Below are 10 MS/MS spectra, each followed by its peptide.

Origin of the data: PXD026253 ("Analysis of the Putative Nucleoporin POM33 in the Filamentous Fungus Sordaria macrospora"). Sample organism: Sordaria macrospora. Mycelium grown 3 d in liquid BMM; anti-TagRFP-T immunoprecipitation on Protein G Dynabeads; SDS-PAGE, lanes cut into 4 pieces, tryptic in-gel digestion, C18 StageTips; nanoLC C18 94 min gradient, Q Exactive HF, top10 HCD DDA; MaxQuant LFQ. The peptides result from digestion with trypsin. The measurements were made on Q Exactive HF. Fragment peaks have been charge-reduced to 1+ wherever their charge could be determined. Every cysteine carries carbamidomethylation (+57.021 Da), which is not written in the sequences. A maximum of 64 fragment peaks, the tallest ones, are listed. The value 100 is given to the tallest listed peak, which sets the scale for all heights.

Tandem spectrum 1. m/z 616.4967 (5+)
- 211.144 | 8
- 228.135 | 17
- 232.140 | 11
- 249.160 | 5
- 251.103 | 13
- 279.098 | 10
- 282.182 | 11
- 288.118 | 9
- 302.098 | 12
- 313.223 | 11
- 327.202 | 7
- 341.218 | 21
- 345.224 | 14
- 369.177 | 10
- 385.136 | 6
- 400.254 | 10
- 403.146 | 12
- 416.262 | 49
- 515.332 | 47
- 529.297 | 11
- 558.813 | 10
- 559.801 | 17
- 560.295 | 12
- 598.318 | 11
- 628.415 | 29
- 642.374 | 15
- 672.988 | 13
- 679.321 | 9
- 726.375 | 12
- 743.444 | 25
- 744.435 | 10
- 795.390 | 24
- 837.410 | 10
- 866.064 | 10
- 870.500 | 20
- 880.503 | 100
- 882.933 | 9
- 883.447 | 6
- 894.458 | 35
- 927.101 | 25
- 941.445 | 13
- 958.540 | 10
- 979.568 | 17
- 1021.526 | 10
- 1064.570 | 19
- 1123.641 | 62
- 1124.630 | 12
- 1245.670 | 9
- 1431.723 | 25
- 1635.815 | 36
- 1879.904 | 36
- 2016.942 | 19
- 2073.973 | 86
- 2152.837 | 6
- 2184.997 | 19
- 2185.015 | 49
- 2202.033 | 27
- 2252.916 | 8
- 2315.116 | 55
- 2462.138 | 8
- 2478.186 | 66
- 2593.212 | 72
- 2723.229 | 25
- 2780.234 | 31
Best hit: VVTGEDYLQGHDEGFGEEHVHDIVALGR
Posterior probability: 99%
Competing matches: -
Formula: C134H200N38O46
Protein's organism: Sordaria macrospora
Peak labels: 880.50: y8, 2073.97: y19, 2593.21: y23, 2478.19: y22, 2315.12: y21, 416.26: y4, 515.33: y5, 1879.90: y17, 1635.82: y15, 628.42: y6, 2202.03: y20, 927.10: y25+++, 1431.72: y13, 743.44: y7, 341.22: internal VALG, 2016.94: y18, 2185.00: y20-NH3, 979.57: y9, 345.22: y3, 251.10: internal DY-CO, 672.99: y18+++, 403.15: internal TGED, 302.10: internal GED, 232.14: y2, 282.18: b3-H2O, 279.10: internal DY, 558.81: y10++, 882.93: y16++, 1245.67: y11, 288.12: internal TGE

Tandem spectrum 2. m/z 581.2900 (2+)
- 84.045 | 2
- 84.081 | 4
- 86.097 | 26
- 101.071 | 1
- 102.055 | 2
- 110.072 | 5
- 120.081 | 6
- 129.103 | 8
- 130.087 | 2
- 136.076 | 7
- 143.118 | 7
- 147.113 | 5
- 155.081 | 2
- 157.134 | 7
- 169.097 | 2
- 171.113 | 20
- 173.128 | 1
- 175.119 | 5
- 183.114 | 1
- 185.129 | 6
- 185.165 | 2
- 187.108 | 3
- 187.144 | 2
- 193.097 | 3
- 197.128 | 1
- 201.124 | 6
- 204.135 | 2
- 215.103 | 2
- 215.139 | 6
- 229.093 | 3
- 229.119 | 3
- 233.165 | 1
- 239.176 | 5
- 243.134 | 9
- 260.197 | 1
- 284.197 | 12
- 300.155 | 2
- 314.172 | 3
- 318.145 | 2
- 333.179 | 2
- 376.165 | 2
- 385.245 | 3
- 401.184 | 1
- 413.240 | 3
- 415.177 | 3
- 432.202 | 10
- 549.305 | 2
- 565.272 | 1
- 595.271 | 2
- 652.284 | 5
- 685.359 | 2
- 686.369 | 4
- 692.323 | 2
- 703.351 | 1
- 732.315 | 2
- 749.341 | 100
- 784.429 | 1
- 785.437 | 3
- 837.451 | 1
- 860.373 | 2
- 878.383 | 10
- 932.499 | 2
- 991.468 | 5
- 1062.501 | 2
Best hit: VALEPGYPCR
Posterior probability: 99%
Competing matches: -
Formula: C51H80N14O15S
Protein's organism: Sordaria macrospora
Peak labels: 749.34: y6, 86.10: Imm-L/I, 171.11: b2, 284.20: b3, 432.20: y3, 878.38: y7, 243.13: internal LE, 157.13: internal AL-CO, 143.12: a2, 136.08: Imm-Y, 185.13: internal AL, 215.14: internal LE-CO, 991.47: y8, 652.28: y5, 175.12: y1, 415.18: y3-NH3, 314.17: internal ALE, 413.24: b4, 385.25: a4, 102.06: Imm-E, 860.37: y7-H2O, 549.31: b6-H2O, 732.32: y6-NH3, 1062.50: y9, 155.08: internal PG, 84.05: Imm-E-H2O, 318.15: internal PGY, 595.27: y4

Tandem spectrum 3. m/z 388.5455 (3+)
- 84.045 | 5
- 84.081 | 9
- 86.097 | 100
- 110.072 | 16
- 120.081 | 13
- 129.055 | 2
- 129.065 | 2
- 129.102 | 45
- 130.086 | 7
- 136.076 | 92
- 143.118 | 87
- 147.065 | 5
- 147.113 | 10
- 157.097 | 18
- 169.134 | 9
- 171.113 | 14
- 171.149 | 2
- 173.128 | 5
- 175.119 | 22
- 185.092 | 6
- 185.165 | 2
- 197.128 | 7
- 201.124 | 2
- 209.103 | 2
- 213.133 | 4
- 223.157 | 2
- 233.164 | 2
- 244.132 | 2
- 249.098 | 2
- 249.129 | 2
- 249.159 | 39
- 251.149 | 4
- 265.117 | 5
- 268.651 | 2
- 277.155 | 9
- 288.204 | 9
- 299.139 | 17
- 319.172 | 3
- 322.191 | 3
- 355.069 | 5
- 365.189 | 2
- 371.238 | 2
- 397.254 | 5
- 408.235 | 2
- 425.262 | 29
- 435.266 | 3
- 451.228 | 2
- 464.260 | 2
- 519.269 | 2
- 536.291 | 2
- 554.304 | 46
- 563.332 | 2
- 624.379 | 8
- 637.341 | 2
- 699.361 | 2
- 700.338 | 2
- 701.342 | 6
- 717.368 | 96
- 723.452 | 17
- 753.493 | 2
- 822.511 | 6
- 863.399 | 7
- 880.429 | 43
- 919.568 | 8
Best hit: GLLYYEHLR
Posterior probability: 99%
Competing matches: -
Formula: C55H82N14O14
Protein's organism: Sordaria macrospora
Peak labels: 86.10: Imm-L/I, 717.37: y5, 136.08: Imm-Y, 143.12: a2, 554.30: y4, 880.43: y6, 249.16: internal LY-CO, 425.26: y3, 175.12: y1, 110.07: Imm-H, 171.11: b2, 288.20: y2, 277.16: internal LY, 863.40: y6-NH3, 84.05: Imm-E-H2O, 251.15: internal HL, 213.13: y3++, 268.65: y4-H2O++, 223.16: internal HL-CO, 536.29: y4-H2O, 700.34: y5-NH3, 408.24: y3-NH3, 699.36: y5-H2O

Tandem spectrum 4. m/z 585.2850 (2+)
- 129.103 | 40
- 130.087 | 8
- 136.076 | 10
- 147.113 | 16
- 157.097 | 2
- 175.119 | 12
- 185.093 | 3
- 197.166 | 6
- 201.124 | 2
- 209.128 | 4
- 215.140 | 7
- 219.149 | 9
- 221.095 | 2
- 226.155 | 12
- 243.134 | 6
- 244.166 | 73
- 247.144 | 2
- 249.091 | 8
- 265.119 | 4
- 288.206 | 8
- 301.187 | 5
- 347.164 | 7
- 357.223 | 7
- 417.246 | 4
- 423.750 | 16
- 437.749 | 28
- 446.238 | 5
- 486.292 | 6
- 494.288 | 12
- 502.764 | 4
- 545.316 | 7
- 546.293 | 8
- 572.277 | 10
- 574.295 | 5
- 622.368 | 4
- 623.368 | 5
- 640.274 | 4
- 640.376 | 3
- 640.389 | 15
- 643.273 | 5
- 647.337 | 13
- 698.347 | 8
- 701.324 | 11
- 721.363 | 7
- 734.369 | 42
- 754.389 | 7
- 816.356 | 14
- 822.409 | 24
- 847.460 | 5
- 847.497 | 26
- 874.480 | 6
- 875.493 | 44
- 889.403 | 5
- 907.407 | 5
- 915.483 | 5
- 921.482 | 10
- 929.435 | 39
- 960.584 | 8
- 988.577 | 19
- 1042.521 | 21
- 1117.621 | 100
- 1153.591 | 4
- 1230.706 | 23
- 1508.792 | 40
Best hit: M(ox)TVTFQVGDR
Posterior probability: 90%
Competing matches: -
Formula: C49H80N14O17S
Protein's organism: Sordaria macrospora
Peak labels: 822.41: y7, 175.12: y1, 921.48: y8, 249.09: b2, 347.16: y3, 721.36: y6, 574.30: y5, 446.24: y4, 502.76: y9-H2O++, 185.09: b2-CH4SO, 221.10: a2

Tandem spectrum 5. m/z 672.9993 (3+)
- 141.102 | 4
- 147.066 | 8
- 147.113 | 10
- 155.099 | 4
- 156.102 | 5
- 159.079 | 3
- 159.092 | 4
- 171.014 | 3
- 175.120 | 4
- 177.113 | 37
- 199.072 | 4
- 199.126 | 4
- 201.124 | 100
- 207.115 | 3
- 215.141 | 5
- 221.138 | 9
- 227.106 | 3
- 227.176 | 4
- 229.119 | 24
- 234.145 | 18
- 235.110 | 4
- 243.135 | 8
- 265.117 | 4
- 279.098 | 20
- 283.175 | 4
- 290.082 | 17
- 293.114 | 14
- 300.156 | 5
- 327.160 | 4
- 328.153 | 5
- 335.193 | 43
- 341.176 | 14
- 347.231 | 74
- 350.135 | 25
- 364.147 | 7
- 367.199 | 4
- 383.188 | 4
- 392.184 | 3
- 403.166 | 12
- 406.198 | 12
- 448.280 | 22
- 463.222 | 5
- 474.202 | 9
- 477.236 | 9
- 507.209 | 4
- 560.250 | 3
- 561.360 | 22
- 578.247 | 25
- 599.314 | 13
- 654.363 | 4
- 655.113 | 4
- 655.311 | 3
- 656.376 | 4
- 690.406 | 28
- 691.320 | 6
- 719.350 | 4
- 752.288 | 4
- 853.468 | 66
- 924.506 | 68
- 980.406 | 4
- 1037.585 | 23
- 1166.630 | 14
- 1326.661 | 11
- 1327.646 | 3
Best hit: DIYDALCELAYEIITSK
Posterior probability: 99%
Competing matches: -
Formula: C90H141N19O31S
Protein's organism: Sordaria macrospora
Peak labels: 201.12: a2, 924.51: y8, 853.47: y7, 335.19: y3, 690.41: y6, 350.14: internal YDA, 578.25: b5, 229.12: b2, 1037.59: y9, 561.36: y5, 448.28: y4, 279.10: internal YD, 234.15: y2, 290.08: internal CE, 293.11: internal YE, 1166.63: y10, 403.17: internal LCE, 406.20: internal YEI, 1326.66: y11, 147.11: y1, 477.24: internal ELAY, 474.20: internal ALCE, 243.14: internal EL, 300.16: internal DAL, 215.14: internal IT, 463.22: internal IYDA, 980.41: b8, 227.18: internal II, 265.12: internal YE-CO, 507.21: b4, 235.11: internal AY, 207.12: internal AY-CO, 392.18: b3

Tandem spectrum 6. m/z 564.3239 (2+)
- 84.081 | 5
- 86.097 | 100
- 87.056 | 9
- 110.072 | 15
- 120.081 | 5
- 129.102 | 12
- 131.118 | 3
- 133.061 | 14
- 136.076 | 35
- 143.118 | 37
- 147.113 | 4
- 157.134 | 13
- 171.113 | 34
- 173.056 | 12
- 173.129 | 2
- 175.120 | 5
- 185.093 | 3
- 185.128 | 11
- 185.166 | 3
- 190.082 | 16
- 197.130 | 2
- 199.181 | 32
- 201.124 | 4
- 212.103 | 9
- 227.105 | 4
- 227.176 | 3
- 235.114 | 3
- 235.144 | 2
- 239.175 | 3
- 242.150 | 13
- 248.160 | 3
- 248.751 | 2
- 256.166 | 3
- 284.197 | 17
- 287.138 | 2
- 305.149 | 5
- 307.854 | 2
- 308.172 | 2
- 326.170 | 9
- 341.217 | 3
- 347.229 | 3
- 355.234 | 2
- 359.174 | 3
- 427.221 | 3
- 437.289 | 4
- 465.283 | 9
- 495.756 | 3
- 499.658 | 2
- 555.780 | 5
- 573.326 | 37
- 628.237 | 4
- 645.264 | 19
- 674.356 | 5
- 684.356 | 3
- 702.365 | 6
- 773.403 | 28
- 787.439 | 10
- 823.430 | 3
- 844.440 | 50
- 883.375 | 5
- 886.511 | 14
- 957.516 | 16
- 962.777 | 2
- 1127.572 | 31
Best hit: AVIAAEPEVTK
Posterior probability: 90%
Competing matches: -
Formula: C50H86N12O17
Protein's organism: Sordaria macrospora
Peak labels: 86.10: Imm-L/I, 844.44: y8, 573.33: y5, 143.12: a2, 171.11: b2, 773.40: y7, 284.20: b3, 957.52: y9, 157.13: internal IA-CO, 129.10: y1-H2O, 185.13: internal IA, 326.17: internal PEV, 702.37: y6, 84.08: Imm-K-NH3, 147.11: y1, 227.11: internal EP, 201.12: internal VT, 347.23: y3, 248.16: y2, 256.17: internal IAA, 684.36: y6-H2O, 427.22: internal PEVT, 355.23: b4, 173.13: internal VT-CO

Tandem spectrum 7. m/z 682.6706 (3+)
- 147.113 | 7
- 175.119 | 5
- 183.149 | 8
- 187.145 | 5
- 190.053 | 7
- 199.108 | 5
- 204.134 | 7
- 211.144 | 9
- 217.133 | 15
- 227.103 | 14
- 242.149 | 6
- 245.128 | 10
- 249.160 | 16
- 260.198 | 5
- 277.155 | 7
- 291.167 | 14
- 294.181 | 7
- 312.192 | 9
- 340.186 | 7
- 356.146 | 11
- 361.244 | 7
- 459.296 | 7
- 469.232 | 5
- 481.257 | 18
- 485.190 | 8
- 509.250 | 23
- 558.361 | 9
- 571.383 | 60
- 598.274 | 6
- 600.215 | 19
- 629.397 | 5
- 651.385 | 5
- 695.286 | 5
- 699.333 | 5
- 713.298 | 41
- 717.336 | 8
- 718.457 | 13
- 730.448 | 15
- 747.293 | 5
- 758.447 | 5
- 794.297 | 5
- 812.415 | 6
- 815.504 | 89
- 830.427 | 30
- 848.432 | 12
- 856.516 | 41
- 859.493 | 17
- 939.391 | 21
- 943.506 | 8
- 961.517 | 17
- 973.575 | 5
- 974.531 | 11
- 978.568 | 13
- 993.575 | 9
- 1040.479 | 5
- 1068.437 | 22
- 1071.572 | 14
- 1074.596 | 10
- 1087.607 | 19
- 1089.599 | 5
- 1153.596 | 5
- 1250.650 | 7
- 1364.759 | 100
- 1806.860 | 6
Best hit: LPEEEDPEEYPFPLTLK
Posterior probability: 99%
Competing matches: -
Formula: C95H140N18O32
Protein's organism: Sordaria macrospora
Peak labels: 815.50: y7, 571.38: y5, 713.30: b6, 1068.44: b9, 939.39: b8, 600.22: internal PEEED, 978.57: y8, 718.46: y6, 356.15: internal PEE, 312.19: a3, 211.14: b2, 183.15: a2, 485.19: internal PEEE, 147.11: y1, 340.19: b3, 361.24: y3, 598.27: b5, 260.20: y2, 695.29: b6-H2O, 1089.60: y9-H2O, 469.23: b4

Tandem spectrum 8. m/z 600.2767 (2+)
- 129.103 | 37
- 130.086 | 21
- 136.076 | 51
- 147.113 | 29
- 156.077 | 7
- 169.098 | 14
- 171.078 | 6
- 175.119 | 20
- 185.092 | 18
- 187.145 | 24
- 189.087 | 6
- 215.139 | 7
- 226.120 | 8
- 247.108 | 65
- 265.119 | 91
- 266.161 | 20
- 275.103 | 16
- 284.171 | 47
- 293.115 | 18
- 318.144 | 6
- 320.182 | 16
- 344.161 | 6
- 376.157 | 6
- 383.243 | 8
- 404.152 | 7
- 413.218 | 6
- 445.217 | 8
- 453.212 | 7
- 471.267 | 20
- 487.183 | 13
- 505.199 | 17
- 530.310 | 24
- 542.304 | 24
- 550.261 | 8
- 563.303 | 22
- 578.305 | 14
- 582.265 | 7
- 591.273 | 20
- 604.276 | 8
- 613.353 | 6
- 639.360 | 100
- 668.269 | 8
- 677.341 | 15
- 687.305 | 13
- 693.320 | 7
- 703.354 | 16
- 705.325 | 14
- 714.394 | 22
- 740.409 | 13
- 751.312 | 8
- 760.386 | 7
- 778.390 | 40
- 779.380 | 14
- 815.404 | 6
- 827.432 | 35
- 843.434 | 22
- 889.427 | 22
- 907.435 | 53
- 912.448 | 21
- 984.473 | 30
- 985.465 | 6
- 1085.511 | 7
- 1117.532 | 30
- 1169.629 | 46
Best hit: EYETM(ox)FVHK
Posterior probability: 99%
Competing matches: -
Formula: C54H78N12O17S
Protein's organism: Sordaria macrospora
Peak labels: 265.12: a2, 907.44: y7, 136.08: Imm-Y, 284.17: y2, 778.39: y6, 129.10: y1-H2O, 147.11: y1, 530.31: y4, 714.39: y6-CH4SO, 889.43: y7-H2O, 843.43: y7-CH4SO, 130.09: y1-NH3, 591.27: p-H2O++, 266.16: y2-H2O, 293.12: b2, 505.20: b4-H2O, 275.10: b2-H2O, 677.34: y5, 383.24: y3, 445.22: y7-H2O++, 404.15: b3-H2O, 760.39: y6-H2O

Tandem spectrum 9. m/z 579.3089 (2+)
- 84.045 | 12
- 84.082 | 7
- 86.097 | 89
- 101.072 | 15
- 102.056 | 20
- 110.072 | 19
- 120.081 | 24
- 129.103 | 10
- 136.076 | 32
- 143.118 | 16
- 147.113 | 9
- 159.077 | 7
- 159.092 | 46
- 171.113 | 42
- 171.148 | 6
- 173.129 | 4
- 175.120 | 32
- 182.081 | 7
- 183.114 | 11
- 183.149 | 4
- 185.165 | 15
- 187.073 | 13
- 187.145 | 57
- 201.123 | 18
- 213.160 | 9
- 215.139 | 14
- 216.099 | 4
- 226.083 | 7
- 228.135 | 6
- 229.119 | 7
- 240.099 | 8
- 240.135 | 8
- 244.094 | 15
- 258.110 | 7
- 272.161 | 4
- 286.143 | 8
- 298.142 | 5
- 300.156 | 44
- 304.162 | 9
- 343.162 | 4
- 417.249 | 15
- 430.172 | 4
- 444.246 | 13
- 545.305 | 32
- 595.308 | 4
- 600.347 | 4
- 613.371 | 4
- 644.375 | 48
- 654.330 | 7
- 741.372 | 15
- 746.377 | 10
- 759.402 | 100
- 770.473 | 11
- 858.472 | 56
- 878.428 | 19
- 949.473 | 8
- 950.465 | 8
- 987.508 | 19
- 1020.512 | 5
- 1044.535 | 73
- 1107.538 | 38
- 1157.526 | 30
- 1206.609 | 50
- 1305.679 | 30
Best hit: LGEVDVQLER
Posterior probability: 99%
Competing matches: -
Formula: C49H84N14O18
Protein's organism: Sordaria macrospora
Peak labels: 759.40: y6, 86.10: Imm-L/I, 1044.54: y9, 858.47: y7, 644.38: y5, 300.16: b3, 171.11: b2, 545.31: y4, 175.12: y1, 102.06: Imm-E, 987.51: y8, 201.12: internal EV-CO, 143.12: a2, 417.25: y3, 741.37: b7, 101.07: Imm-Q, 187.07: internal GE, 84.05: Imm-E-H2O, 304.16: y2, 286.14: internal GEV, 229.12: internal EV, 159.08: internal GE-CO, 228.14: internal VQ, 272.16: a3, 343.16: internal DVQ, 595.31: b6-H2O

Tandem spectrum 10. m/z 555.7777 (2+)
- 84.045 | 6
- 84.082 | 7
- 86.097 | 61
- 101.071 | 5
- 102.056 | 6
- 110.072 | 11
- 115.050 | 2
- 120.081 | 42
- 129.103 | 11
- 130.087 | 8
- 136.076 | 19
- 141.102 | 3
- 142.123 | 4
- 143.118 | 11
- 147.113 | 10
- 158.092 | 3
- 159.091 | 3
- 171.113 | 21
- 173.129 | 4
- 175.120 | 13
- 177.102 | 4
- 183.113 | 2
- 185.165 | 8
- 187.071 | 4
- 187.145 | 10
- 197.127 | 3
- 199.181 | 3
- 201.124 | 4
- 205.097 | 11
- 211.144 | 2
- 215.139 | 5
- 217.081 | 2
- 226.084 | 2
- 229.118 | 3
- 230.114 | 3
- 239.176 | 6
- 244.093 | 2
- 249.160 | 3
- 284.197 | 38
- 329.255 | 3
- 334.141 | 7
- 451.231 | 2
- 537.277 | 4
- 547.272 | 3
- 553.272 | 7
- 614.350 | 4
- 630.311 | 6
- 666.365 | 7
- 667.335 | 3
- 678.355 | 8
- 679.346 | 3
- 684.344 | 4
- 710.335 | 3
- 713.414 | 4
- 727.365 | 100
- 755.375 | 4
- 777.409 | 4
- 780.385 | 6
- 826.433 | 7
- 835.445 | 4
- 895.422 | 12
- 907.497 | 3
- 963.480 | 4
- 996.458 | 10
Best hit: FGEVGM(ox)DIVK
Posterior probability: 99%
Competing matches: -
Formula: C49H79N11O16S
Protein's organism: Sordaria macrospora
Peak labels: 86.10: Imm-L/I, 120.08: Imm-F, 129.10: y1-H2O, 205.10: b2, 147.11: y1, 678.36: y6, 130.09: y1-NH3, 334.14: b3, 84.08: Imm-K-NH3, 84.05: Imm-E-H2O, 102.06: Imm-E, 614.35: y6-CH4SO, 963.48: y9, 177.10: a2, 547.27: p-NH3++